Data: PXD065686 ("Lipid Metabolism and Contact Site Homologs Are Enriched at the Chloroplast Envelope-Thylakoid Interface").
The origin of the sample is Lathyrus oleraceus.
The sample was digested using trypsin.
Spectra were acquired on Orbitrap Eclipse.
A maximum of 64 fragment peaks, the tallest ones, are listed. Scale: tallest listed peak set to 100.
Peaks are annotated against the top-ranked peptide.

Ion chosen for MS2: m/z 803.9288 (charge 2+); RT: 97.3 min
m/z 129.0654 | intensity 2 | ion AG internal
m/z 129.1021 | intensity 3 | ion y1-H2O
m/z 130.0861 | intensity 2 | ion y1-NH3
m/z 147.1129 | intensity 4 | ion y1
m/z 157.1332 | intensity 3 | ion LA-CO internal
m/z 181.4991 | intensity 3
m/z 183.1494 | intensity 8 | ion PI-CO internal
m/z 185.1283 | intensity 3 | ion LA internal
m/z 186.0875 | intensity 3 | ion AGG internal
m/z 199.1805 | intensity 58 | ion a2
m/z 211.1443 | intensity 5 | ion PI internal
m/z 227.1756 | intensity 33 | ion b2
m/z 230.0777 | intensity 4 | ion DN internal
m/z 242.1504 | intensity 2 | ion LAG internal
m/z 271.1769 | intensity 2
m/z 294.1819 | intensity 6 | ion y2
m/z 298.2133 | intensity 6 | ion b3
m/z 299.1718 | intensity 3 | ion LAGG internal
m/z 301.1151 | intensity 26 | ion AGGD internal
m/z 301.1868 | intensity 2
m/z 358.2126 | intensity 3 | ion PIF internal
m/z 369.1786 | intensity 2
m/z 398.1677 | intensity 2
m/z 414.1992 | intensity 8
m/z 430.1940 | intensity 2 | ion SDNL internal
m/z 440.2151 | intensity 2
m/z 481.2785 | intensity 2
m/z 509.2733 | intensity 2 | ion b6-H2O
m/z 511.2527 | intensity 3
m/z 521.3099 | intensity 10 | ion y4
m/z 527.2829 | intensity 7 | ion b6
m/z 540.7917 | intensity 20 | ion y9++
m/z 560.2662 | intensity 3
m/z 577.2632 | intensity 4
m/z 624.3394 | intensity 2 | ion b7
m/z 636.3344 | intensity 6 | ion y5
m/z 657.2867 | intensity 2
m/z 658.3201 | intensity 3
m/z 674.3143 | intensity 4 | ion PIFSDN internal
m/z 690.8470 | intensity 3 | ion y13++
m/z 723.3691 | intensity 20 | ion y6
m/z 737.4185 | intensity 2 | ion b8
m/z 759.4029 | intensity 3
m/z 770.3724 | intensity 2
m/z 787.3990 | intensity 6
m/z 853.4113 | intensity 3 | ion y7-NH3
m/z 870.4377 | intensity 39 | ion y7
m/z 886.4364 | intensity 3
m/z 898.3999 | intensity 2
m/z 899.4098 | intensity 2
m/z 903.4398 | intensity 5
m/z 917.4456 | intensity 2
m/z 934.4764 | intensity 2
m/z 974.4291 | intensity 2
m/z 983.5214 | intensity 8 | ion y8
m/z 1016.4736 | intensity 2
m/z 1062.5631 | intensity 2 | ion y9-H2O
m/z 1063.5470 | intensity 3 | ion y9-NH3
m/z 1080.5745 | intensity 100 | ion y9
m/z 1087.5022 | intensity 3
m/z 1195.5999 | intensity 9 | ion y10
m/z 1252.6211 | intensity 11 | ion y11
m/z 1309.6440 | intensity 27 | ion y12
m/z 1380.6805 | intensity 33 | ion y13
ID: LLAGGDPIFSDNLFK
Confidence: 99%
PTMs: none; Elemental formula: C75H115N17O22; Precursor mass error: +1.7 ppm; Share of listed intensity explained: 87%; Bonds covered: 12 of 14; From protein: Protein SUPPRESSOR OF QUENCHING 1 (KIW84_030628, A0A9D4XT53); Residues: 859-873; Species: Pisum sativum